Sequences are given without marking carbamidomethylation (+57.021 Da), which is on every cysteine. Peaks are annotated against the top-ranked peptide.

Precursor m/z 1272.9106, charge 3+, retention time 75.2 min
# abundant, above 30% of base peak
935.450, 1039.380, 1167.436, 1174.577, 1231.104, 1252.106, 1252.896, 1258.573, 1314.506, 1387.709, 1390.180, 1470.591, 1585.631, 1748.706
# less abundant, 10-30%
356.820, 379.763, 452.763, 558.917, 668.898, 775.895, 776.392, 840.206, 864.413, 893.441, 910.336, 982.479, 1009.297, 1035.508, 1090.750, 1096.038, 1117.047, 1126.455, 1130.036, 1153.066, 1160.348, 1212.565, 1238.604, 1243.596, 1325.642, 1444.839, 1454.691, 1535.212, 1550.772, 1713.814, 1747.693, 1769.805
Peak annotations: 775.895: b_12²⁺; 776.392: b_12²⁺+i; 864.413: b_6; 910.336: y_7; 935.450: b_7; 1035.508: b_16²⁺; 1039.380: y_8; 1117.047: b_17²⁺; 1167.436: y_9; 1243.596: b_20-NH3²⁺; 1252.106: b_20²⁺; 1314.506: y_10; 1325.642: b_21²⁺; 1387.709: b_11; 1470.591: y_12; 1550.772: b_12; 1747.693: y_14; 1748.706: y_14+i
Peptide: RHPYFYAPELLYYANK(+43.01)YNGVFQECCQAEDK - 40%
Precursor neutral mass: 3815.710 Da

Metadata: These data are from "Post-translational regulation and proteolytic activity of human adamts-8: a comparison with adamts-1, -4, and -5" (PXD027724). The specimen is from Homo sapiens. In vitro digests were reduced, alkylated and trypsin-digested in urea, then desalted on C18 Sep-Pak. Analysed by nano-LC C18 90-min gradient on an Orbitrap Fusion Lumos with data-dependent CID ion-trap MS/MS, label-free. Experimental condition: material: recombinant osteopontin in vitro digest; treatment: ADAMTS8 digestion. Protease used: trypsin. Instrument: Orbitrap Fusion Lumos, CID.